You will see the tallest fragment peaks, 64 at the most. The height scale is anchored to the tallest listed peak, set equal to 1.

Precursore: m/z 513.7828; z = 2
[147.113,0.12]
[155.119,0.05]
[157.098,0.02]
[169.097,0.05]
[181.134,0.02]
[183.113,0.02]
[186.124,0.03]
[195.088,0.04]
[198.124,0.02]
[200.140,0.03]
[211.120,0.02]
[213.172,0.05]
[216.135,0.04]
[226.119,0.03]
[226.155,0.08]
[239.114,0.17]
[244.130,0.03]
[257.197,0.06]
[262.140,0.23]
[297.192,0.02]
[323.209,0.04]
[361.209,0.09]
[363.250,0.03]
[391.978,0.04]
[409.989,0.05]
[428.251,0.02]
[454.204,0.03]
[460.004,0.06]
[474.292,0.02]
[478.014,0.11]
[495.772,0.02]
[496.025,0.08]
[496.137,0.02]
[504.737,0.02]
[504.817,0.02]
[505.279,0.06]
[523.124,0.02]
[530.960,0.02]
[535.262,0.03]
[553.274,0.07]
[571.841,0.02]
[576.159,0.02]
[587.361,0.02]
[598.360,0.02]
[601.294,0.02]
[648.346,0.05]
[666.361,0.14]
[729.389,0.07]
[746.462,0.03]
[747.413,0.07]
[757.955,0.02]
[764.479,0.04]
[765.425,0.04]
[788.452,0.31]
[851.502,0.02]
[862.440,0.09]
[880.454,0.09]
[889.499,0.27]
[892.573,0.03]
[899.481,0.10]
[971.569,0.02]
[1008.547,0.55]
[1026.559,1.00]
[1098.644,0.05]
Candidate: HTSQVLVDK (prob. 0.99)
Mods: none | Chemical formula: C44H75N13O15 | Monoisotopic mass: 1025.5506 Da | Explained intensity: 57% | Bonds covered: 7 of 8 | From protein: Multifunctional protein CAD (CAD, P27708) | Position in protein: 584-592 | Precursor neutral mass: 1025.551 Da | Residues the ladder does not order: S3-Q4
Annotated peaks:
y1: 147.113
a2: 211.120
b2: 239.114
y2-H2O: 244.130
y2: 262.140
y3: 361.209
internal SQVL: 428.251
b4: 454.204
y4: 474.292
b5-H2O: 535.262
b5: 553.274
b6-H2O: 648.346
b6: 666.361
b7-H2O: 747.413
b7: 765.425
y7: 788.452
b8-H2O: 862.440
b8: 880.454
y8: 889.499
parent: 1026.559

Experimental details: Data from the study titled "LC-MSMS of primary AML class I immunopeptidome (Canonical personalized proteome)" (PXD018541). The sample under study is from Homo sapiens. Experimental condition: material: leukemic blasts; clinical group: acute myeloid leukemia; extract: MHC class I peptides. Was there a digestion step? No, the peptides were measured without protease treatment. What were the spectra measured on? Q Exactive HF.